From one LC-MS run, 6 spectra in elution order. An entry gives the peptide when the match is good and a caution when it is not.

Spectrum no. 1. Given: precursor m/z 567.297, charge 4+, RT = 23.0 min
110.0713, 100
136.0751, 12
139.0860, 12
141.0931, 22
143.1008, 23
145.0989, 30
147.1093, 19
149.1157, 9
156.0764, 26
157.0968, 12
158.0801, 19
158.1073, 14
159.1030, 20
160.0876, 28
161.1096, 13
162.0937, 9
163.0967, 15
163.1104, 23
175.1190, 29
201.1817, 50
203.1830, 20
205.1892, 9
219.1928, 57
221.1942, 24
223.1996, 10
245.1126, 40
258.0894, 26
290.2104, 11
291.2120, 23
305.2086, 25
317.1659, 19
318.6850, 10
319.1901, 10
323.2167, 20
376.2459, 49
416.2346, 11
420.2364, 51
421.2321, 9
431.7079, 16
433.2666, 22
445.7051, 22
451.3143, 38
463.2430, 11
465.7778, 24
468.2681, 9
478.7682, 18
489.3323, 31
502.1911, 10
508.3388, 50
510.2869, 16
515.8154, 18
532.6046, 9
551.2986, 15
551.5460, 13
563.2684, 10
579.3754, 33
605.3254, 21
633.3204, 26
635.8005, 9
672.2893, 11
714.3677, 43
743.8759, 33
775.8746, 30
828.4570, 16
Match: (itraq8)-AIM(ox)AGN(deam)GIRDDDHAGK(itraq8)
Certainty: 90%
Protein: Gelsolin (C7M84_011321, A0A3R7MUZ7)
Residues: 175-190
Annotation:
110.0713: imm(H)
376.2459: b1
416.2346: y5^2+
451.3143: y1
463.2430: y10^3+
489.3323: b2
502.1911: int. RDDD
508.3388: y2
551.2986: precursor-CH4SO^4+
551.5460: precursor-CH4SO^4+ M+1
563.2684: b13^3+
579.3754: y3
775.8746: b12^2+

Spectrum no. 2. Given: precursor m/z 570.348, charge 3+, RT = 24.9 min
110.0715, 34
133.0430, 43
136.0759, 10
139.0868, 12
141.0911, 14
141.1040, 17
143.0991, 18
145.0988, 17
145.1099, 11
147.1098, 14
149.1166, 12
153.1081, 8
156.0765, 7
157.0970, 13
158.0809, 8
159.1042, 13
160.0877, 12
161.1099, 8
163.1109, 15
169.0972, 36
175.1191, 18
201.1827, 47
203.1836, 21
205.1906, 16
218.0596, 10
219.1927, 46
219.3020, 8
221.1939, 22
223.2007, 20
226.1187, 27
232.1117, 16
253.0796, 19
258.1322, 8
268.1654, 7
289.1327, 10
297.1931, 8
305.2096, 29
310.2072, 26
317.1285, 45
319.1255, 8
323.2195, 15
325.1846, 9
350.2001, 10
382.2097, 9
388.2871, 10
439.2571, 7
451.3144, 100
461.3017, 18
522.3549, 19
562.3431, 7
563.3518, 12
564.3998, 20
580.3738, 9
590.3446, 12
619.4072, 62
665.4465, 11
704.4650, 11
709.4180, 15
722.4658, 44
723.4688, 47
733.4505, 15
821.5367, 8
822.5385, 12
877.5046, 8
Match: FK(itraq8)EPAVNPAK(itraq8)
Certainty: 99%
Protein: Nascent polypeptide-associated complex alpha (C7M84_020412, A0A3R7LXD0)
Residues: 132-141
Annotation:
268.1654: int. PAV
305.2096: intact tag
310.2072: y3^2+
382.2097: int. PAVN
439.2571: b5^2+
451.3144: y1
522.3549: y2
563.3518: b2-NH3
580.3738: b2
619.4072: y3
709.4180: b3
733.4505: y4
877.5046: b5

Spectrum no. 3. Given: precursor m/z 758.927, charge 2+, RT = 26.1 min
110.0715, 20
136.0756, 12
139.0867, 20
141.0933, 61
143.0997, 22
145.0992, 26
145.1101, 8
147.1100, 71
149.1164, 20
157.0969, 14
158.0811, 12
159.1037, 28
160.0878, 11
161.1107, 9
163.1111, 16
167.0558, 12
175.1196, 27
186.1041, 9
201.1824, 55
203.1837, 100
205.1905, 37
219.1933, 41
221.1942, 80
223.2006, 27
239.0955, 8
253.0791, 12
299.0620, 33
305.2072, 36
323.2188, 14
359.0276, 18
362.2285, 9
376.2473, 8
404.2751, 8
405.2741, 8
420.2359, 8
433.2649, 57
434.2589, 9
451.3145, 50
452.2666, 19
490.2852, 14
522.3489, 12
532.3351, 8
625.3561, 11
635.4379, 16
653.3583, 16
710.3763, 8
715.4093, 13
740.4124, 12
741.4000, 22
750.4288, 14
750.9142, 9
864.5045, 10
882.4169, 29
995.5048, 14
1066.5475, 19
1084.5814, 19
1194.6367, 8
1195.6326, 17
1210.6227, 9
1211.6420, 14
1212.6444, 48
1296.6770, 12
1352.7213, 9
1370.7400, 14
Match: (itraq8)-QGYGGDLAK(itraq8)
Certainty: 99%
Protein: C-type lectin 4 (C7M84_010518, A0A3R7SQW2)
Residues: 48-56
Annotation:
136.0756: imm(Y)
405.2741: a1
433.2649: b1
451.3145: y1
490.2852: b2
522.3489: y2
625.3561: a3
635.4379: y3
653.3583: b3
710.3763: b4
750.4288: precursor-NH3^2+
864.5045: y6
882.4169: b6
995.5048: b7
1066.5475: b8
1084.5814: y8

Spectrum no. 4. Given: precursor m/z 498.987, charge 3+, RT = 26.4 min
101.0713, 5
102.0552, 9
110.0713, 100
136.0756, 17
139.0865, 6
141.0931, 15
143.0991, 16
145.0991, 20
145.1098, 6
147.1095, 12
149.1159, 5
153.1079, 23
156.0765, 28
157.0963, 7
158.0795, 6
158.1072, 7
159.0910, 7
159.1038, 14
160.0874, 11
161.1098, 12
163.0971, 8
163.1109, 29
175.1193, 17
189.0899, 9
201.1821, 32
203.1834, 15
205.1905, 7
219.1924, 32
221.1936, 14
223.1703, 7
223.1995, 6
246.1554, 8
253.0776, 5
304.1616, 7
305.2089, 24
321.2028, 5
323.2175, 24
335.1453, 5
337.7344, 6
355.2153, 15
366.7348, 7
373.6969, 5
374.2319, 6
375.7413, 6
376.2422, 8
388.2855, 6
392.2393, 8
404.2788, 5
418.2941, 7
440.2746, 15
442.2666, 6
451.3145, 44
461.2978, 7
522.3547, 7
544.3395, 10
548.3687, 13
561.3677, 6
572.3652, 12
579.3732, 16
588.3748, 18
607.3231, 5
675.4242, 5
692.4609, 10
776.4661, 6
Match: QK(itraq8)LELGAK(itraq8)
Certainty: 90%
Protein: Transmembrane 9 superfamily member (C7M84_004353, A0A423TKP8)
Residues: 172-179
Annotation:
101.0713: a1
102.0552: imm(E)
337.7344: b3^2+
451.3145: y1
522.3547: y2
544.3395: b2-NH3
561.3677: b2
579.3732: y3
675.4242: y4-NH3
692.4609: y4

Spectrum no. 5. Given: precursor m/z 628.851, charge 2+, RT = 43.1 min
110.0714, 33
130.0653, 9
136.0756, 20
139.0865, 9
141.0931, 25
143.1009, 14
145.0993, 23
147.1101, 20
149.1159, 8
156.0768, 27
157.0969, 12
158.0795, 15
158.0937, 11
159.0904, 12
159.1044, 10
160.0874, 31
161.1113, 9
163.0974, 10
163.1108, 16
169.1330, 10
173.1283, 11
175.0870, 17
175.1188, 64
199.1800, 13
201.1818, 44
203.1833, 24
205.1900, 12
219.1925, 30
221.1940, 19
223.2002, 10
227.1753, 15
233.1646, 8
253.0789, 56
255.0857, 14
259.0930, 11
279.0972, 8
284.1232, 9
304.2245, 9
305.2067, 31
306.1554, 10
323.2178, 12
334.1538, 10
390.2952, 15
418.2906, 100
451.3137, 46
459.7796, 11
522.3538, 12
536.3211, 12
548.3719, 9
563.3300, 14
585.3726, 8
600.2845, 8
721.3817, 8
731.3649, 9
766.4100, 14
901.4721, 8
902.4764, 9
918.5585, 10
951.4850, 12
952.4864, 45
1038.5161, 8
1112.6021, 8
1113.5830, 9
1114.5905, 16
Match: (itraq8)-WTEYVVR
Certainty: 25%
Annotation:
136.0756: imm(Y)
158.0937: y1-NH3
159.0904: imm(W)
175.1188: y1
536.3211: y4
721.3817: b3
766.4100: y6

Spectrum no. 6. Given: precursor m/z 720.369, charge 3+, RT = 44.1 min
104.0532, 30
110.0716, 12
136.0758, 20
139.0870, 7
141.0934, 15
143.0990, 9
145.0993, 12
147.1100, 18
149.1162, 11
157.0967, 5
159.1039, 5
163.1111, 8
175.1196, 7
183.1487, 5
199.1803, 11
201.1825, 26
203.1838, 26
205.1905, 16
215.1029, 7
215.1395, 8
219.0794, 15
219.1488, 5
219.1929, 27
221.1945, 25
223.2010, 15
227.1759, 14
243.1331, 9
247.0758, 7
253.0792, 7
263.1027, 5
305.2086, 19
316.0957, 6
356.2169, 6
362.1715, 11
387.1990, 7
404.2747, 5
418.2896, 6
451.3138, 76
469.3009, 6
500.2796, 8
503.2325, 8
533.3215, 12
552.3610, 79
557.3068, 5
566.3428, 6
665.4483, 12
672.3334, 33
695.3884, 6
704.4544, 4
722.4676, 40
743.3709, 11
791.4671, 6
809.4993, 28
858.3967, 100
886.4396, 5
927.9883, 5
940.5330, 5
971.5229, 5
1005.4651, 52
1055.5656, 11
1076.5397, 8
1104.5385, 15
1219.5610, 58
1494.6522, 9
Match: RTELGDADFVDMSGLTK(itraq8)
Certainty: 99%
Annotation:
104.0532: imm(M)
215.1029: int. VD
215.1395: int. LT
219.0794: int. MS
243.1331: int. EL
247.0758: int. DM
263.1027: int. DF
362.1715: int. DFV
387.1990: b3
451.3138: y1
500.2796: b4
503.2325: b9^2+
552.3610: y2
557.3068: b5
665.4483: y3
672.3334: b6
704.4544: y4-H2O
722.4676: y4
743.3709: b7
809.4993: y5
858.3967: b8
940.5330: y6
1005.4651: b9
1055.5656: y7
1076.5397: a10
1104.5385: b10
1219.5610: b11
1494.6522: b14

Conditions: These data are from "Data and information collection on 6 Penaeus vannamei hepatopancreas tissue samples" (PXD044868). Origin (species): Penaeus vannamei. Sample details: material: hepatopancreas; treatment: white spot syndrome virus infection; time: 12 h post infection. The proteins underwent trypsin digestion. Data acquired on Q Exactive HF.